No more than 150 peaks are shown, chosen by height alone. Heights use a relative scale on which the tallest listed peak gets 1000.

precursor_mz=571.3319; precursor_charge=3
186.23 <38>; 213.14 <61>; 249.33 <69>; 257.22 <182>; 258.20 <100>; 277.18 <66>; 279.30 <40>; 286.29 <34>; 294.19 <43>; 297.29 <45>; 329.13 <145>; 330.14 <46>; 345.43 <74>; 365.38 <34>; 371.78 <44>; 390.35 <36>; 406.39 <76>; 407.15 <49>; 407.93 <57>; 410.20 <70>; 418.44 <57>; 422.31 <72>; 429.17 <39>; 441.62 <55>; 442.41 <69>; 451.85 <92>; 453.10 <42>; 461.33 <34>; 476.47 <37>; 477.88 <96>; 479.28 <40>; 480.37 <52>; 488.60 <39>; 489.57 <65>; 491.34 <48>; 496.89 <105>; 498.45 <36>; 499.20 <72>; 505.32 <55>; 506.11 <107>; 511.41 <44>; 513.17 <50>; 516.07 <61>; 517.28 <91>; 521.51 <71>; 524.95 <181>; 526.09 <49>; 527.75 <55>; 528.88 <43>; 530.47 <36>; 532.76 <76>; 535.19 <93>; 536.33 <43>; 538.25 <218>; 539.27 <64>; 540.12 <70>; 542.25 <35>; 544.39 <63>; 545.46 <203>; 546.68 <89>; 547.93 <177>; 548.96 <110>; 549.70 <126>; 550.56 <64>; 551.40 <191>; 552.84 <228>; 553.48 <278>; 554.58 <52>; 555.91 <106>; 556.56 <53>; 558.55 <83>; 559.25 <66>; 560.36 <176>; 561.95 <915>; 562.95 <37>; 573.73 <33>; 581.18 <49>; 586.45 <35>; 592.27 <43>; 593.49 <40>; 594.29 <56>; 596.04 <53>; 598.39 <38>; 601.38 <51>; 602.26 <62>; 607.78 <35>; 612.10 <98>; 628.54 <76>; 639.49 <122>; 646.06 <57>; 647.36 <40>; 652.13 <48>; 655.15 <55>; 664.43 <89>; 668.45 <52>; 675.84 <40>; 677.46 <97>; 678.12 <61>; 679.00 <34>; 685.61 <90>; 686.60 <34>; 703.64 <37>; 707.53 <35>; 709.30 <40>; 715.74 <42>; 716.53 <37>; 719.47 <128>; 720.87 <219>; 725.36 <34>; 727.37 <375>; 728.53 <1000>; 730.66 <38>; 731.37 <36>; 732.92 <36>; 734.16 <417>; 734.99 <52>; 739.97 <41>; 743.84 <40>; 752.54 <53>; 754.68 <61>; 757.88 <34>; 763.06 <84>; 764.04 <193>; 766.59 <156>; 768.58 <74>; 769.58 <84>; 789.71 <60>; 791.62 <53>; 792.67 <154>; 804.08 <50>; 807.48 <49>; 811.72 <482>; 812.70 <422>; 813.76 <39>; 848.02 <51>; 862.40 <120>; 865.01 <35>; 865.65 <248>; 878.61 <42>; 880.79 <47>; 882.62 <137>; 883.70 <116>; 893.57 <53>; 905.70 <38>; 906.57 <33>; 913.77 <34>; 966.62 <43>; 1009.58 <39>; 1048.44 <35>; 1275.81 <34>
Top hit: NAAPALPATLGALEQLR[Label:13C(6)]
Probability correct: 99%
Elemental formula: C69[13C]6H128N22O23; Monoisotopic mass: 1710.9724 Da; Mass error: +0.9 ppm; Explained intensity: 20%; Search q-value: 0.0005
Explained peaks:
mz,ion
186.23,b2
257.22,b3
294.19,y2
422.31,y3
451.85,b10-H2O^2
524.95,b12^2
538.25,b6
539.27,b6+i
551.40,y4
664.43,y5
728.53,y14^2
764.04,y15^2
766.59,b16^2
792.67,y7
807.48,b9
905.70,y8

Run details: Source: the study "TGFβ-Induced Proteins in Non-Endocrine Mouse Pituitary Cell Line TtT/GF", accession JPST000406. The sample was prepared from Mus musculus. Sample conditions: strain: TtT/GF; material: cultured cells; silac mix: vehicle (light) and TGFβ (heavy); fraction: fraction 9. Digest: trypsin. Instrument: LTQ Orbitrap. Fragments were measured at unit resolution, so match them within 0.5 m/z.